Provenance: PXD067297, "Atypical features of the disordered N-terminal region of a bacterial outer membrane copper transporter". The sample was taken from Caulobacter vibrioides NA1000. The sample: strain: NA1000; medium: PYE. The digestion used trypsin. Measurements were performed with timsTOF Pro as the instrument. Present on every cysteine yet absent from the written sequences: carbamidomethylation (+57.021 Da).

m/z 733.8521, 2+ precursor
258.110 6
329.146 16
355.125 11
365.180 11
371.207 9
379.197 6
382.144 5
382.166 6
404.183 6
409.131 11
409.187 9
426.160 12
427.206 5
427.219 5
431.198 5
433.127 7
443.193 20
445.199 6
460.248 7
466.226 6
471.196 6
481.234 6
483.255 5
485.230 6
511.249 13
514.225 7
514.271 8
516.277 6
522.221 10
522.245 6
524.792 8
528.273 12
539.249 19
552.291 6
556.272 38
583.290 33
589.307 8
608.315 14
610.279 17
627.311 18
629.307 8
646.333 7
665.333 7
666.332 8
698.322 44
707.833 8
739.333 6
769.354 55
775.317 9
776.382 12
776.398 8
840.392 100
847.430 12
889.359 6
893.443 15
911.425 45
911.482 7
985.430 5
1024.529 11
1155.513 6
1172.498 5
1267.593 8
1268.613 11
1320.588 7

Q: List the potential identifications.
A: AQENLAAADAFM[Oxidation]AK
Posterior probability: 0.99

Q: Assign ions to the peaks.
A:
internal QE 258.11
b3 329.15
y3 365.18
b4-NH3 426.16
b4 443.19
b5-NH3 539.25
b5 556.27
y5 583.29
b6-NH3 610.28
b6 627.31
y6 698.32
y7 769.35
y8-CH4SO 776.40
y8 840.39
y9-CH4SO 847.43
y9 911.43
y10 1024.53
y12 1267.59
b13 1320.59

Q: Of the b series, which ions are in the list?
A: b3, b4, b5, b6 and b13.